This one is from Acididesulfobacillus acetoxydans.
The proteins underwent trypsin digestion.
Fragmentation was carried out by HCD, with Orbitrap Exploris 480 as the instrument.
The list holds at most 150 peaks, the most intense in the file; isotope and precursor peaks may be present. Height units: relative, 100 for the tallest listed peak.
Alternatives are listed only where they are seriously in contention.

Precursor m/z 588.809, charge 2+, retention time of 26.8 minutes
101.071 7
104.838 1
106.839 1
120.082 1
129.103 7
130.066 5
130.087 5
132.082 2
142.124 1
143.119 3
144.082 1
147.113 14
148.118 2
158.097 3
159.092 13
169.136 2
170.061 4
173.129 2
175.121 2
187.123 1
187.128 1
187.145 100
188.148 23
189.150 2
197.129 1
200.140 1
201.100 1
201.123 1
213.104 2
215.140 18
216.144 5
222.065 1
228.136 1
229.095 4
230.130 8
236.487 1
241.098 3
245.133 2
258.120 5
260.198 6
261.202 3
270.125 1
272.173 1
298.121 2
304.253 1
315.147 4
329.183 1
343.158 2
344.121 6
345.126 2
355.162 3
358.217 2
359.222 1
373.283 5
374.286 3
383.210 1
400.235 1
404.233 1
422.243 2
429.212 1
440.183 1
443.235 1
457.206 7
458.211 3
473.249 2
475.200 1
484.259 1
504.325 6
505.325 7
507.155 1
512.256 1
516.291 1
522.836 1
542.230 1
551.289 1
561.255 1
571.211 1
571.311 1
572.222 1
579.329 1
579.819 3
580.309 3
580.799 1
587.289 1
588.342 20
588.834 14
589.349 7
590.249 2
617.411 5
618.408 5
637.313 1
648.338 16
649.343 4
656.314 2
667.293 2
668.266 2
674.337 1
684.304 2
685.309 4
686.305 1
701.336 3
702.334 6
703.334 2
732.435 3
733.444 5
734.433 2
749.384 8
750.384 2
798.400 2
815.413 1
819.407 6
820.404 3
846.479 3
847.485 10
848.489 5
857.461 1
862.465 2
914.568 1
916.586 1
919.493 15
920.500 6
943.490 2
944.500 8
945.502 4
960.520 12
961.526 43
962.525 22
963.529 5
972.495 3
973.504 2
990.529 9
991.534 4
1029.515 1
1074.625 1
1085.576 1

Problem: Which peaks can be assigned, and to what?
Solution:
* 147.113 = y1 +K
* 422.243 = y3 +QF
* 551.289 = y4 +E
* 648.338 = y5 +P
* 749.384 = y6 +T
* 862.465 = y7 +L
* 919.493 = y8 +G
* 990.529 = y9 +A
* 315.147 = b3 +WAG
* 129.103 = y1-H2O
* 130.087 = y1-NH3
* 404.233 = y3-H2O
* 230.130 = a2
* 355.162 = PEQ internal
* 101.071 = imm Q
* 120.082 = imm F
* 159.092 = imm W
* 148.118 = y1 M+1
* 649.343 = y5 M+1
* 750.384 = y6 M+1
* 920.500 = y8 M+1
* 991.534 = y9 M+1

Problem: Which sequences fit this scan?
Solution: WAGLTPEQFK (very high)

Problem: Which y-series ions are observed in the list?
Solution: y1, y3, y4, y5, y6, y7, y8 and y9.

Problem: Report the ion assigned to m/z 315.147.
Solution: m/z 315.147 corresponds to b3, i.e. the first 3 residues (WAG), charge 1+.

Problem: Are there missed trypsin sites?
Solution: There are none.

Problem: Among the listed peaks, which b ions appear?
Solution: b3.